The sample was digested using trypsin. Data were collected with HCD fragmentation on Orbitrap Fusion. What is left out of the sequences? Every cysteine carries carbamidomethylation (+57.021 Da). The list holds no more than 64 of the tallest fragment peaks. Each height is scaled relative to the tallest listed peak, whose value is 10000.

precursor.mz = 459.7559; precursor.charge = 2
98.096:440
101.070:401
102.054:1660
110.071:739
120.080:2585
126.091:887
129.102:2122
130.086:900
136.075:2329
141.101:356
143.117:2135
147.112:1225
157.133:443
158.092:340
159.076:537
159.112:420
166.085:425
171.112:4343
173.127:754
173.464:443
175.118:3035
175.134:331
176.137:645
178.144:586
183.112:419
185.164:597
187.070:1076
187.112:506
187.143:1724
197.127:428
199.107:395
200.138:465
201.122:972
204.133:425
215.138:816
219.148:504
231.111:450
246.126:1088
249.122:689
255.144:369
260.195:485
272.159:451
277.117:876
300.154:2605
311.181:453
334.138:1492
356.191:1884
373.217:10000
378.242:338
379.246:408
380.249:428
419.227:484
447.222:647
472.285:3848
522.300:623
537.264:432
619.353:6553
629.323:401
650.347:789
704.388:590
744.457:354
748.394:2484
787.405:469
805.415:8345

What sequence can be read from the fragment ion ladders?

The 2+ precursor at m/z 459.7559 corresponds to a neutral mass of 917.497 Da.

The y series goes from the C-terminus, and its starting value is water plus a proton (19.018):
y1 175.118: +156.100 = R
y3 373.217: +198.099 = possibly P + T
y4 472.285: +99.068 = V
y5 619.353: +147.068 = F
y6 748.394: +129.041 = E
y7 805.415: +57.021 = G
Final y -> MH+: 113.09 = L/I

The b-ion series, read from the N-terminus, with a start of 1.007 (one proton):
b2 171.112: +170.105 = possibly A + V, or G + L/I
b3 300.154: +129.042 = E
b4 447.222: +147.068 = F

These singly charged ions give only part of the sequence: LGEFV[198.099 Da]R. Each L may be isoleucine.

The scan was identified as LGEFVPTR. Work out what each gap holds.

198.099 = PT (calculated 198.100)
Whole peptide: calculated 917.497 Da, measured 917.497.

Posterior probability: 0.99
Fragment ions:
102.054,immonium E
120.080,immonium F
143.117,a2
158.092,y1-NH3
159.076,int(GE-CO)
171.112,b2
175.118,y1
187.070,int(GE)
197.127,int(VP)
199.107,int(PT)
249.122,int(EF-CO)
272.159,a3
277.117,int(EF)
300.154,b3
334.138,int(GEF)
356.191,y3-NH3
373.217,y3
419.227,a4
447.222,b4
472.285,y4
619.353,y5
748.394,y6
787.405,y7-H2O
805.415,y7